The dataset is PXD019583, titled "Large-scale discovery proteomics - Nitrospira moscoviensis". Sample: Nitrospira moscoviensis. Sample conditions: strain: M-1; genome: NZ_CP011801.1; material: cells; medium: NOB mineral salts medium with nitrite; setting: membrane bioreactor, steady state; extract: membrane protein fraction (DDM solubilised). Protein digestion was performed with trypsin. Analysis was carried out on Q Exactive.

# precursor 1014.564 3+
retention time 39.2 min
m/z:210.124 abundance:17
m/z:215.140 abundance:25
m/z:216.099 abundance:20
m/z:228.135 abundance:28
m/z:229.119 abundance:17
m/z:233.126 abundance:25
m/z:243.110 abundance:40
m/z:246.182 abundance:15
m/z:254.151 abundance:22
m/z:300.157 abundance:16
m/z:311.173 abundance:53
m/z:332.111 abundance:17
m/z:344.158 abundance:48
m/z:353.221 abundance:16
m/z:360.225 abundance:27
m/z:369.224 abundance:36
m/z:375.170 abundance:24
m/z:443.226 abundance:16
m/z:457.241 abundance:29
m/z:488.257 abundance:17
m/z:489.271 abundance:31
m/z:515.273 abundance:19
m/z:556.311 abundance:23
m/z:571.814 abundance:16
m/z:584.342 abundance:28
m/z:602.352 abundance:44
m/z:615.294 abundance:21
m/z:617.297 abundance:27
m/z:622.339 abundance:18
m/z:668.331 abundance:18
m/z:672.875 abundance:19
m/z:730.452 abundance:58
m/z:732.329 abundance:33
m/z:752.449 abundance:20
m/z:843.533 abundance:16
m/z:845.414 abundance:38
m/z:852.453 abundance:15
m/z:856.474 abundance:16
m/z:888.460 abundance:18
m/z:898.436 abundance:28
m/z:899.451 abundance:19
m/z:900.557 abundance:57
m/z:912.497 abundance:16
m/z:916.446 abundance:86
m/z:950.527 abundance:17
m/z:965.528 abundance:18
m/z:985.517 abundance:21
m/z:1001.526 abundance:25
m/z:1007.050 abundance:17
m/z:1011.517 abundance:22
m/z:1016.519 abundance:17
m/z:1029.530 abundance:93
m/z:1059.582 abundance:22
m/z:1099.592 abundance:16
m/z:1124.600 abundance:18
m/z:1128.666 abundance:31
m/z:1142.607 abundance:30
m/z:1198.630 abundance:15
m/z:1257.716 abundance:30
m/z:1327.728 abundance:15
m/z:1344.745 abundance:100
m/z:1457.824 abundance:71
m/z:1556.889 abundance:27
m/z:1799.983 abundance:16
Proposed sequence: (+27.99)-KAM(+15.99)LEDIAILTGGQVISEDLGIKLENVK
Reliability: very likely
Formula: C133H229N33O45S | Calculated monoisotopic mass: 3040.6366 Da | Organism: Nitrospira moscoviensis | Precursor neutral mass: 3040.670 Da | Residues whose order the peaks leave open: K1-A2, G12-Q14, D19-L20, V27-K28
Identified fragments: 210.124 -> b2-H2O, 215.140 -> int(LT), 216.099 -> int(TGG), 228.135 -> b2, 229.119 -> int(DI), 243.110 -> int(GGQ), 246.182 -> y2, 300.157 -> int(DIA), 311.173 -> b3-CH4SO, 332.111 -> int(SED), 344.158 -> int(TGGQ), 360.225 -> y3, 375.170 -> b3, 488.257 -> b4, 489.271 -> y4, 515.273 -> b9++, 571.814 -> b10++, 584.342 -> y5-H2O, 602.352 -> y5, 617.297 -> b5, 622.339 -> b11++, 668.331 -> b6-CH4SO, 672.875 -> y12++, 730.452 -> y6, 732.329 -> b6, 843.533 -> y7, 845.414 -> b7, 852.453 -> b8-CH4SO, 898.436 -> b8-H2O, 900.557 -> y8, 916.446 -> b8, 950.527 -> y18++, 965.528 -> b9-CH4SO, 1011.517 -> b9-H2O, 1029.530 -> b9, 1124.600 -> b10-H2O, 1128.666 -> y10, 1142.607 -> b10, 1257.716 -> y11, 1327.728 -> y12-NH3, 1344.745 -> y12, 1457.824 -> y13, 1556.889 -> y14